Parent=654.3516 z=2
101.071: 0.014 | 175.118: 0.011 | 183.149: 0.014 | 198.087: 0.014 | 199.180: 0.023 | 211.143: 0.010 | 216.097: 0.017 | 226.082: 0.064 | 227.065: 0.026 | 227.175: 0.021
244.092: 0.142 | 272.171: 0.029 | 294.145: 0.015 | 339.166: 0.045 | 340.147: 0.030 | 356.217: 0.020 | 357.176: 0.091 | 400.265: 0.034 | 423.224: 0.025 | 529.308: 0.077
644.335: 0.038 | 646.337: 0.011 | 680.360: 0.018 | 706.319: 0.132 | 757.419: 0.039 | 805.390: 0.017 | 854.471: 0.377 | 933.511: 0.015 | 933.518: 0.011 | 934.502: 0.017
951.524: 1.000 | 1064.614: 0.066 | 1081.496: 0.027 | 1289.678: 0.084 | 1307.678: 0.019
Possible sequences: {"QDLPPLDEKPR": 0.99}
Molecular formula: C57H94N16O19 | Theoretical neutral mass: 1306.6881 Da | Precursor mass error: +0.4 ppm | Matched intensity: 85% | Backbone bonds with an ion: 9 of 10 | Neutral mass: 1306.689 Da | Order not shown by the fragments: Q1-D2
Assigned peaks: 101.071 is a1, 175.118 is y1, 183.149 is internal LP-CO, 211.143 is internal LP, 216.097 is a2, 226.082 is b2-H2O, 227.065 is b2-NH3, 244.092 is b2, 272.171 is y2, 339.166 is b3-H2O, 340.147 is b3-NH3, 357.176 is b3, 400.265 is y3, 423.224 is internal DLPP, 529.308 is y4, 644.335 is y5, 680.360 is internal PPLDEK, 757.419 is y6, 854.471 is y7, 933.518 is y8-H2O, 934.502 is y8-NH3, 951.524 is y8, 1064.614 is y9

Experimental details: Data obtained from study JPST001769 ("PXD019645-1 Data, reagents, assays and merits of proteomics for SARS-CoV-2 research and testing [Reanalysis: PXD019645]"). The proteins had been digested by trypsin. What were the spectra measured on? Orbitrap Fusion Lumos.